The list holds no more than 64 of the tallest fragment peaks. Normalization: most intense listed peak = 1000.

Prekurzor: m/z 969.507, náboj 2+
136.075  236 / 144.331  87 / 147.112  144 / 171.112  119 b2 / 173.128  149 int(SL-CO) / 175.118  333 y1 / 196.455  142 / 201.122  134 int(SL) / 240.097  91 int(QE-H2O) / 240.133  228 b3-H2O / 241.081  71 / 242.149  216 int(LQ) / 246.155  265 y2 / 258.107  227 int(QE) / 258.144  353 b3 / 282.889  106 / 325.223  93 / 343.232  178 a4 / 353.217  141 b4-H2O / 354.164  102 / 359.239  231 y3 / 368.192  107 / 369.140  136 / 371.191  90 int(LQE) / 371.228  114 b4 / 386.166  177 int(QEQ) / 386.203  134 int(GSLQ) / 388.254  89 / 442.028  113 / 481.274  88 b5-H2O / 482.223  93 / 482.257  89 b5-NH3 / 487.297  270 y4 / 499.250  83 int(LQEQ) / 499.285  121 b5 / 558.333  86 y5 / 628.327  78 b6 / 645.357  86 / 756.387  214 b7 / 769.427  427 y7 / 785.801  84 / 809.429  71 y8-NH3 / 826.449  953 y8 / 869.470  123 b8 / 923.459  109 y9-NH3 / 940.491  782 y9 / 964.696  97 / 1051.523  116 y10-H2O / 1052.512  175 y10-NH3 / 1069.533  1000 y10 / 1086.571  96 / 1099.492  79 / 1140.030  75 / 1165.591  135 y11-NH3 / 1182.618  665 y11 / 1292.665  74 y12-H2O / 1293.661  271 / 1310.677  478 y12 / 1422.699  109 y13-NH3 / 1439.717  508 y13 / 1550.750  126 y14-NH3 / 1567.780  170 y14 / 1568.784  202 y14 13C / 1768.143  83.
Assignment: IGSLQEQLENGPNAQLAR
Match confidence: 0.99
Runners-up: none
Modifications: none
Explained intensity: 81%
Cleavages seen: 15 of 17
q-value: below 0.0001
Source protein: Ribosome binding protein 1b (LOC115581698, A0A671V3Q8)
Precursor neutral mass: 1936.999 Da
Order taken from the database: I1-G2, P12-N13

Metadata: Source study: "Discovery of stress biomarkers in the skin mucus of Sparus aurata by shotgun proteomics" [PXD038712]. The sample material stems from Sparus aurata. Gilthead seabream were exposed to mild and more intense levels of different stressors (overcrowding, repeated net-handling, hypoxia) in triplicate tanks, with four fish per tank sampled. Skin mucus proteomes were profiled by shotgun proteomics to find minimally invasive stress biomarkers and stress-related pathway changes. The sample: material: skin mucus; treatment: hypoxia. The proteins were cleaved with trypsin. Spectrometer: Q Exactive.